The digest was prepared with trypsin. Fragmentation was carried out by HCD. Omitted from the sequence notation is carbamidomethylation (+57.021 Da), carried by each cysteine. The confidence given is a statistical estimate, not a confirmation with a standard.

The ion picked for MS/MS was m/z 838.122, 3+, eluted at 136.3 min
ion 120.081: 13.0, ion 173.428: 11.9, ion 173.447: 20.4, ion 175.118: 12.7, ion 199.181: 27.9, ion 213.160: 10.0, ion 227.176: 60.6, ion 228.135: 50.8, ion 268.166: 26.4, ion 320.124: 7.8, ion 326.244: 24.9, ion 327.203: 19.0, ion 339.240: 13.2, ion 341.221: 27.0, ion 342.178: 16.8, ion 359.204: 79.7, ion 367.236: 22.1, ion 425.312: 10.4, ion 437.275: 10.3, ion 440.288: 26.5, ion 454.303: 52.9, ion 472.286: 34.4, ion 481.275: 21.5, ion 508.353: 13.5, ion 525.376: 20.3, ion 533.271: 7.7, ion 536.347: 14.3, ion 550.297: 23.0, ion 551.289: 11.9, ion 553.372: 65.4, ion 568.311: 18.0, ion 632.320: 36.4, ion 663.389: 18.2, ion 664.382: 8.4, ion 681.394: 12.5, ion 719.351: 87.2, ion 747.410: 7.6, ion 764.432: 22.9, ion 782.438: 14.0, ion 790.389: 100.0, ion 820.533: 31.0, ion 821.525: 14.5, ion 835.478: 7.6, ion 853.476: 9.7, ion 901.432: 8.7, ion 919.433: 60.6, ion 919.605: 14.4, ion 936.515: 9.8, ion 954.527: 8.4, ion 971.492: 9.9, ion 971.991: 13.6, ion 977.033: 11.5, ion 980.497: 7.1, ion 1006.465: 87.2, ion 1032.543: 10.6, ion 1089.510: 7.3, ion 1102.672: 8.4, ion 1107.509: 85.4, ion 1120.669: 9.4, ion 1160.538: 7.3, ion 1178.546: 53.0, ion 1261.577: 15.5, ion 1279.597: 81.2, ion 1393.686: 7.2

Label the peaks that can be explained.
y1 at 175.12; a2 at 199.18; int LV at 213.16; b2 at 227.18; y4-NH3++ at 228.14; int PGL at 268.17; b3 at 326.24; int VQV at 327.20; int LVQ at 341.22; y3-NH3 at 342.18; y3 at 359.20; int VPGL at 367.24; b4-NH3 at 437.28; int LVQV at 440.29; b4 at 454.30; y4 at 472.29; int PGLVN at 481.28; a5 at 525.38; b5-NH3 at 536.35; b5 at 553.37; int PGLVNS at 568.31; y5 at 632.32; y6 at 719.35; y7 at 790.39; b8 at 820.53; y8 at 919.43; b9 at 919.61; y19-H2O++ at 971.49; y19-NH3++ at 971.99; y19++ at 980.50; y9 at 1006.47; y10-H2O at 1089.51; b11-H2O at 1102.67; y10 at 1107.51; b11 at 1120.67; y11-H2O at 1160.54; y11 at 1178.55; y12-H2O at 1261.58; y12 at 1279.60

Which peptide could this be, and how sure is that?
LLVQVPGLVNSITATSEASCLPSR 99%

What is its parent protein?
Centriolar satellite-associated tubulin polyglutamylase complex regulator 1 (Cstpp1, Q8BHR8), residues 274 to 297.

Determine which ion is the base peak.
At m/z 790.389: y7, corresponding to the last 7 residues (ASCLPSR), charge 1+.

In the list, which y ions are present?
y1, y3, y4, y5, y6, y7, y8, y9, y10, y11, y12 and y19.

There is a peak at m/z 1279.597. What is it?
m/z 1279.597 is identified as y12, representing the last 12 residues (TATSEASCLPSR), charge 1+.